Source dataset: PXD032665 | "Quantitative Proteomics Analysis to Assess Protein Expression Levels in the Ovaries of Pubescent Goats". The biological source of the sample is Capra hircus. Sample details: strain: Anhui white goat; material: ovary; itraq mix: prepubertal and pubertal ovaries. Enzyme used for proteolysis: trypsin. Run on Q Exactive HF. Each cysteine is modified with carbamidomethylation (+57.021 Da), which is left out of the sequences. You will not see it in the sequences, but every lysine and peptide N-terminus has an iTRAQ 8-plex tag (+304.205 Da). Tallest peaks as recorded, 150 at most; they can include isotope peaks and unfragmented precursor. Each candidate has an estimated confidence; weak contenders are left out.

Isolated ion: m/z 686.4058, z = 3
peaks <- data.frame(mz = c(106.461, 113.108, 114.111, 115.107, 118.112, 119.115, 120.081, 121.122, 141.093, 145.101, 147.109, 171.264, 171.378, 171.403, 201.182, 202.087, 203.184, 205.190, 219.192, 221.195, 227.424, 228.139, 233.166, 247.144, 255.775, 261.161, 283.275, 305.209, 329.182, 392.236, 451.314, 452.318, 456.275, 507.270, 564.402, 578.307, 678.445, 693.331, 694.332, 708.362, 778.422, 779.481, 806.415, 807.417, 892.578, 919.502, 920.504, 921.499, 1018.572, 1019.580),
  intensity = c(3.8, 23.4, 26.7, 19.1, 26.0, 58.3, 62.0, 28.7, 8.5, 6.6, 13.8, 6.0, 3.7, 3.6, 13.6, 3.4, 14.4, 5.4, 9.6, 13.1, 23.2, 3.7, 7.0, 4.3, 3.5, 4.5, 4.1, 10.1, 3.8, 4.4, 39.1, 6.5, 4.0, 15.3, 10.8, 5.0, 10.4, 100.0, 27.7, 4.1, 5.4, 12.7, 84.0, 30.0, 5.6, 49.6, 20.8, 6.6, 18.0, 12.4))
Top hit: SDADLIVFLTNLK
Match confidence: 0.99
Mods: only the fixed ones | Chemical formula: C80[13C]14H157N21[15N]2O27 | Theoretical neutral mass: 2056.2030 Da | Precursor error: -3.6 ppm | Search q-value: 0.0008 | Source protein: 2'-5'-oligoadenylate synthetase 1 (OAS1, A0A452FBB1) | Position in protein: 74-86 | Order not fixed by the main ion series: none
Peak labels: {"113.108": "reporter ion", "114.111": "reporter ion", "115.107": "reporter ion", "118.112": "reporter ion", "119.115": "reporter ion", "121.122": "reporter ion", "233.166": "internal FL-CO", "247.144": "internal VF", "261.161": "internal FL", "305.209": "intact tag", "329.182": "internal LTN", "392.236": "b_1", "451.314": "y_1", "452.318": "y_1 isotope", "507.270": "b_2", "564.402": "y_2", "578.307": "b_3", "678.445": "y_3", "693.331": "b_4", "694.332": "b_4 isotope", "778.422": "a_5", "779.481": "y_4", "806.415": "b_5", "807.417": "b_5 isotope", "892.578": "y_5", "919.502": "b_6", "920.504": "b_6 isotope", "921.499": "b_6 2nd isotope", "1018.572": "b_7", "1019.580": "b_7 isotope"}